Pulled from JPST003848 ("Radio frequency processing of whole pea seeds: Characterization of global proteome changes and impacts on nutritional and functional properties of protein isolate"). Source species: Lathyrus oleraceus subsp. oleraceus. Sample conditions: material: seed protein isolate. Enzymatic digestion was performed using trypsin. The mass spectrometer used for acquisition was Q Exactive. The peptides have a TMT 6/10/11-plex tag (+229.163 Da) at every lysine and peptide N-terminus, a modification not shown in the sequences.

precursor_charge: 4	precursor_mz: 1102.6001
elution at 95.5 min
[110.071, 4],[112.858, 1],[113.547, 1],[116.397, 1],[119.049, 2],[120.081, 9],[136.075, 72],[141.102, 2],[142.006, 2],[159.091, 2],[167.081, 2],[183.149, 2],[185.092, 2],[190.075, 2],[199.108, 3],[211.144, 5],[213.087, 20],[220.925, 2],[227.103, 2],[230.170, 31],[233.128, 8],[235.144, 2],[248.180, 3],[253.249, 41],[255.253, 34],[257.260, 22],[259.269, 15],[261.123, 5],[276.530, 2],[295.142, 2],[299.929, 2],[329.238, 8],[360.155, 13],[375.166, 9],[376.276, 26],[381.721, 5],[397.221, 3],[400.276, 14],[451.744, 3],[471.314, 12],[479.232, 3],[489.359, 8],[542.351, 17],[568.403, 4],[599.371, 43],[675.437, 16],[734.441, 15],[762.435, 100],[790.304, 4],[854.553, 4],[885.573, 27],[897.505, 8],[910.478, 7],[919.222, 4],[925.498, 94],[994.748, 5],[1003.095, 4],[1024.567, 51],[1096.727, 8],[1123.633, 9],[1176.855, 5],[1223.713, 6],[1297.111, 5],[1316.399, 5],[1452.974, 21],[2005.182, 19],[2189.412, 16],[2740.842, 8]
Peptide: VAAAGYYVVVPDFFNGEPYNPENPDKPLPIWIK
Reliability: probable
Elemental formula: C203[13C]12H315N42[15N]3O54
Calculated monoisotopic mass: 4406.3600 Da
Error: +2.6 ppm
Explained intensity: 76%
From protein: Dienelactone hydrolase domain-containing protein (KIW84_041101, A0A9D4XAN3)
Taxon: Pisum sativum
Annotated peaks: y1 (376.276), y2 (489.359), y3 (675.437), y5 (885.573), y8 (1452.974), y13 (2005.182), y13^2 (1003.095), b1 (329.238), b2 (400.276), b3 (471.314), b4 (542.351), b5 (599.371), b6 (762.435), b7 (925.498), b8 (1024.567), b9 (1123.633), a6 (734.441), a7 (897.505), int(PL-CO) (183.149), int(PD-CO) (185.092), int(EP-CO) (199.108), int(PL) (211.144), int(PD) (213.087), int(EP) (227.103), int(PY-CO) (233.128), int(PY) (261.123), int(FF) (295.142), int(PDF) (360.155), int(PYN) (375.166), int(PIW) (397.221), int(KPL) (568.403), int(PENPDK) (910.478), immonium F (120.081), immonium Y (136.075), immonium W (159.091), intact tag (230.170)